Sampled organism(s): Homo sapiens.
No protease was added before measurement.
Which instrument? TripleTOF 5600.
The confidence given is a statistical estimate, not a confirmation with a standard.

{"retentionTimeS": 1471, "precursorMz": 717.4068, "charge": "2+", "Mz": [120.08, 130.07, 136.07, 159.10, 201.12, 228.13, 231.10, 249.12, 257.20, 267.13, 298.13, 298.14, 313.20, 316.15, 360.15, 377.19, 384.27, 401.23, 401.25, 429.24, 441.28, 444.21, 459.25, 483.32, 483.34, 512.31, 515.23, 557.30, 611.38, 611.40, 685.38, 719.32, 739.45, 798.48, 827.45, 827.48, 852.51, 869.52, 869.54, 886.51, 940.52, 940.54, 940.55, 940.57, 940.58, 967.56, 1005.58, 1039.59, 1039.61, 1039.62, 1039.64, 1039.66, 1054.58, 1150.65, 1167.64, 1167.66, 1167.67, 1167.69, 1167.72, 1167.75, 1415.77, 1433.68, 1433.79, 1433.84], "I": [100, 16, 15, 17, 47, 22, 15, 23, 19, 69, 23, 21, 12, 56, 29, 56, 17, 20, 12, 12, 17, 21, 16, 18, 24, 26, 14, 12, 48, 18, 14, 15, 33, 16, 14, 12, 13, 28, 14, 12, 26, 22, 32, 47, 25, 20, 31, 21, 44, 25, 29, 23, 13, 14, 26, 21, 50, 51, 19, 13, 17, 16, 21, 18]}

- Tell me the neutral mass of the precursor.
  1432.799 Da, i.e. (m/z − 1.00728) × 2.

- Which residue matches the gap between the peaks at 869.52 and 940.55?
  The difference is 71.03, which corresponds to alanine (A), residue mass 71.04.

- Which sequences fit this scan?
  * ISDIGAKIAAVQFT (prob. 99%)

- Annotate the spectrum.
  immonium F	120.08
b2+	201.12
y2-H2O+	249.12
y2+	267.13
b3-H2O+	298.14
b3+	316.15
y3-H2O+	377.19
internal AKIA	384.27
b4+	429.24
b6+	557.30
b7+	685.38
b8+	798.48
b9+	869.52
b10+	940.55
y10+	1005.58
b11+	1039.61
b12-NH3+	1150.65
b12+	1167.67

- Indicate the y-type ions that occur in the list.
  y2 and y10.